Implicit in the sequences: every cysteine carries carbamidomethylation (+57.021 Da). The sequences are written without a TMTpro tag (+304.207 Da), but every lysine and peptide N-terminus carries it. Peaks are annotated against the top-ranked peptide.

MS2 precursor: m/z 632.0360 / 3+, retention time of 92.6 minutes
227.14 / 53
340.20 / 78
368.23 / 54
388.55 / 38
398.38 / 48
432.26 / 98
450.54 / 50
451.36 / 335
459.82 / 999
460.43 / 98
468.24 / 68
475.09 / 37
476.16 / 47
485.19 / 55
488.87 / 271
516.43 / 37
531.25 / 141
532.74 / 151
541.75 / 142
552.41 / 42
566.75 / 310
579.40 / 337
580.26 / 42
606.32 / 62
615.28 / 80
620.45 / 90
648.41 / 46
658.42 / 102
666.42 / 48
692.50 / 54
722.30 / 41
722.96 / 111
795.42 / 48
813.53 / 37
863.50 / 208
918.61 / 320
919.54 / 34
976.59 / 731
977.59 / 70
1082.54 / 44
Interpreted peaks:
* 451.36 = y1+ +K
* 579.40 = y2+ +Q
* 692.50 = y3+ +I
* 918.61 = y5+ +PE
* 459.82 = y5++
* 516.43 = y6++ +I
* 606.32 = b3+ +AVM
* 863.50 = b5+ +EQ
* 432.26 = b5++
* 976.59 = b6+ +I
* 488.87 = b6++
* 658.42 = b9++ +PEI
* 580.26 = y2+ isotope
* 919.54 = y5+ isotope
* 977.59 = b6+ isotope
Candidate sequences:
- AVMEQIPEIQK | 99%
Precursor mass error: -1.5 ppm
Share of listed intensity explained: 65%
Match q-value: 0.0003
Neutral mass: 1893.086 Da
Order not shown by the fragments: A1-M3, E4-Q5, P7-E8

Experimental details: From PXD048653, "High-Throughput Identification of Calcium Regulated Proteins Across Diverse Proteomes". The sample was obtained from Homo sapiens. Recorded for this sample: strain: HEK293T; material: cell lysate, soluble fraction after heating; treatment: thermal gradient 42-62 °C (PISA); fraction: 3. The digesting enzyme was trypsin. Acquired on Orbitrap Eclipse with CID. MS2 resolution: low (0.5 m/z tolerance).